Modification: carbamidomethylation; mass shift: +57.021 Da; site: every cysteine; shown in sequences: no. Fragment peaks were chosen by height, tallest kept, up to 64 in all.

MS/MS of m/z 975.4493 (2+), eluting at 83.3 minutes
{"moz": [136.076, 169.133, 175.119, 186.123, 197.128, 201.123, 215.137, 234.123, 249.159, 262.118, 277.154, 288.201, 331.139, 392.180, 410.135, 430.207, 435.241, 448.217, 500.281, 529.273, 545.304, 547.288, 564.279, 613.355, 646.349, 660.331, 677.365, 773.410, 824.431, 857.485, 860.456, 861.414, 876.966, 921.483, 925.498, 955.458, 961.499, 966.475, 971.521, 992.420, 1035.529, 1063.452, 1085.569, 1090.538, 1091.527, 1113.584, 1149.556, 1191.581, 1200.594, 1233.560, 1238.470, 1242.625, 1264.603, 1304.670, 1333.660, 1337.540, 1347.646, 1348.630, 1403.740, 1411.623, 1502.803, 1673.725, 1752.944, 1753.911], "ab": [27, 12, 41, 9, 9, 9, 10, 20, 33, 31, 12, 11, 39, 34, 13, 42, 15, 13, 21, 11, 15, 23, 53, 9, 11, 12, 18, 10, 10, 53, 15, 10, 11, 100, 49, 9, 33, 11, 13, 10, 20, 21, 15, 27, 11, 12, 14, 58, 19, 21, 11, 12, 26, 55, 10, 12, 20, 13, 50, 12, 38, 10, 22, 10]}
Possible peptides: {"LYDFM(ox)DNNPFIEM(ox)LR": "fairly confident, 90%"}
Molecular formula: C87H128N20O27S2 | Calculated monoisotopic mass: 1948.8699 Da | Precursor error: +7.2 ppm | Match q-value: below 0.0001 | Source protein: Acetyl-CoA hydrolase (A0A7M7QU47) | Protein's organism: Nasonia vitripennis | Precursor neutral mass: 1948.884 Da | Order not fixed by the main ion series: L1-Y2
Fragment assignments: 175.119 -> y1, 288.201 -> y2, 435.241 -> y3, 564.279 -> y4, 677.365 -> y5, 824.431 -> y6, 921.483 -> y7, 1035.529 -> y8, 1149.556 -> y9, 1264.603 -> y10, 1411.623 -> y11, 1673.725 -> y13, 277.154 -> b2, 392.180 -> b3, 500.281 -> y4-CH4SO, 660.331 -> y5-NH3, 857.485 -> y7-CH4SO, 1085.569 -> y9-CH4SO, 1200.594 -> y10-CH4SO, 249.159 -> a2, 410.135 -> DFM(ox) internal, 136.076 -> Y immonium

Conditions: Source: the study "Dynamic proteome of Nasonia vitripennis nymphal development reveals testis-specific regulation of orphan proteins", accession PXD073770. Sample origin: Nasonia vitripennis. Protein digestion was performed with trypsin. Instrument: Q Exactive HF.